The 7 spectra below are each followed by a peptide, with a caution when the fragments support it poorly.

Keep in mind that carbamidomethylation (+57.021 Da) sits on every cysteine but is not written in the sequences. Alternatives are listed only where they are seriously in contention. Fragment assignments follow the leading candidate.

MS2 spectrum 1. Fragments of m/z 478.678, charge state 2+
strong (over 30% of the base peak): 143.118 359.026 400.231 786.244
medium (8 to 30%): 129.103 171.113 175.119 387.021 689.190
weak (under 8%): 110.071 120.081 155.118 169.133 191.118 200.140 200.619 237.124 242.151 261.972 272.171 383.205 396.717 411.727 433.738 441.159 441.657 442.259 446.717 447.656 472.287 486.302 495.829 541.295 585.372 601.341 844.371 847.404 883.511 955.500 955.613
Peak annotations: none
Candidate sequences: no confident match

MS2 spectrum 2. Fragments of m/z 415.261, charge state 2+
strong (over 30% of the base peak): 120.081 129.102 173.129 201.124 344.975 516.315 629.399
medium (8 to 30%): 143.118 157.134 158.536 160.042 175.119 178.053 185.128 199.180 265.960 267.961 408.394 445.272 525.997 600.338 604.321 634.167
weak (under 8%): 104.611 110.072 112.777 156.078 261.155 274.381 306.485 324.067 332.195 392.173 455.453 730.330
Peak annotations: 261.155: y2 | 332.195: y3 | 445.272: y4 | 516.315: y5 | 629.399: y6 | 201.124: b2 | 129.102: y1-H2O | 173.129: a2
Candidate sequences:
1) SLIALANK	90%

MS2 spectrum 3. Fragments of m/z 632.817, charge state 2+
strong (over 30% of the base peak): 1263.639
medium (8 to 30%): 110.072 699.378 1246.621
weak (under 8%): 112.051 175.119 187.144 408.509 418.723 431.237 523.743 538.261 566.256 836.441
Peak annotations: 175.119: y1 | 699.378: y7 | 836.441: y8 | 418.723: y8²⁺ | 566.256: b5 | 538.261: a5 | 110.072: immonium H
Candidate sequences:
1) EADLHPLAGGER	85%

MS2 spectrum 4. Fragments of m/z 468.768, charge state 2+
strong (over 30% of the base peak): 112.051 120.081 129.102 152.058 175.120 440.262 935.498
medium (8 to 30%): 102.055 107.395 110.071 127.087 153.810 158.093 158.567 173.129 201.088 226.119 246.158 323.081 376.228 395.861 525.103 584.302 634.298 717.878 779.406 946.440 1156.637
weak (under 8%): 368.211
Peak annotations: none
Candidate sequences: unknown

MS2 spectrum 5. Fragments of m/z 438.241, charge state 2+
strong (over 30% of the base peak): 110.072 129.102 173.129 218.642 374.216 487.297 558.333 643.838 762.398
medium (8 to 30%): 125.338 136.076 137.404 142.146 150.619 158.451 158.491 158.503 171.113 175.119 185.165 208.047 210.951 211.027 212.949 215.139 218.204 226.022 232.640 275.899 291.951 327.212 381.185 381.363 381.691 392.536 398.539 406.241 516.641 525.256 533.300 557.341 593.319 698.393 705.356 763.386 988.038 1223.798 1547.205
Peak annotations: 175.119: y1 | 374.216: y3 | 487.297: y4 | 558.333: y5 | 762.398: y7 | 171.113: b2 | 698.393: y7-CH4SO | 406.241: precursor-CH4SO²⁺
Candidate sequences:
1) IGM[Oxidation]ALAQR	90%

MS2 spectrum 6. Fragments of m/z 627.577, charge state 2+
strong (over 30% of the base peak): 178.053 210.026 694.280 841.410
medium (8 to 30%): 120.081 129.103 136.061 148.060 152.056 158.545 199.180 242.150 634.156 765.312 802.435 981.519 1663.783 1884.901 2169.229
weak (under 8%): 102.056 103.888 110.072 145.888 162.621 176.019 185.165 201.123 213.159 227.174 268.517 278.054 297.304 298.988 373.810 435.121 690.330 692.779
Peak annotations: none
Candidate sequences: unassigned

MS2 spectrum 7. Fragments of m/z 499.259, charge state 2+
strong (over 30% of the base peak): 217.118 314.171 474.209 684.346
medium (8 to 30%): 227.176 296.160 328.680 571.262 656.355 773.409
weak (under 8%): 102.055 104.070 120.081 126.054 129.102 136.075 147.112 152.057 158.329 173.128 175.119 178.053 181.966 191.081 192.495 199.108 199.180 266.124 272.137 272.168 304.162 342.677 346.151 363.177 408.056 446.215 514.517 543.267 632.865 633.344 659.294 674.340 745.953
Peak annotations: none
Candidate sequences: unidentified

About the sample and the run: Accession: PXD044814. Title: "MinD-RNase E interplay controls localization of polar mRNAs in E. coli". Taxonomy: Escherichia coli. The protein sample was treated with trypsin for digestion. Instrument for these spectra: Q Exactive Plus. Multiply charged fragments may be listed at their singly charged m/z, since the data were charge-deconvoluted.